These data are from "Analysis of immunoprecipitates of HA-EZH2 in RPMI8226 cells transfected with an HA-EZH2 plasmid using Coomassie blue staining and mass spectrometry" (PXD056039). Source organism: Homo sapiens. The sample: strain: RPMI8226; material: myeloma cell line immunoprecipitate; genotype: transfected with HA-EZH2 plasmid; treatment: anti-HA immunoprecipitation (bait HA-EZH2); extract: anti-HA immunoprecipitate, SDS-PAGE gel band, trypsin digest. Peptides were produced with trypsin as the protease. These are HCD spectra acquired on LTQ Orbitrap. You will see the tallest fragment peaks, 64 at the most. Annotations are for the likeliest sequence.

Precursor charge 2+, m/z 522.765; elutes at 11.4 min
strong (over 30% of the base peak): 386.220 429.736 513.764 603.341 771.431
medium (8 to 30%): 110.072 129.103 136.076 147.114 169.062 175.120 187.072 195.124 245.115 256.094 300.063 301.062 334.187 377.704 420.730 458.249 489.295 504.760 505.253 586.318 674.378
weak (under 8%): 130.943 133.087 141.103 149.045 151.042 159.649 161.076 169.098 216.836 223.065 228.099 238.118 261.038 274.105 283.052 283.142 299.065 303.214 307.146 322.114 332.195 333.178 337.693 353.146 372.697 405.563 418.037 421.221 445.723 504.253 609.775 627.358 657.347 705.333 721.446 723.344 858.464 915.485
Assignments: y1+ (175.120); y2+ (303.214); y3+ (489.295); y4+ (603.341); y5+ (674.378); y5++ (337.693); y6+ (771.431); y6++ (386.220); y7+ (858.464); y7++ (429.736); y8+ (915.485); y8++ (458.249); b2+ (187.072); b3+ (274.105); y4-NH3+ (586.318); y5-NH3+ (657.347); y6-NH3++ (377.704); y7-H2O++ (420.730); y7-NH3++ (421.221); b2-H2O+ (169.062); b3-H2O+ (256.094); b4-H2O+ (353.146); precursor-H2O++ (513.764); int(PA-CO) (141.103); int(PA) (169.098); int(PAN) (283.142)
Rank 1: EGSPANWKR (confidence 0.99)
Mods: none
Theoretical neutral mass: 1043.5148 Da
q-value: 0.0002
From protein: Actin-like protein 6A (ACTL6A, O96019)
Location: 231-239
Organism: Homo sapiens
Order not shown by the fragments: none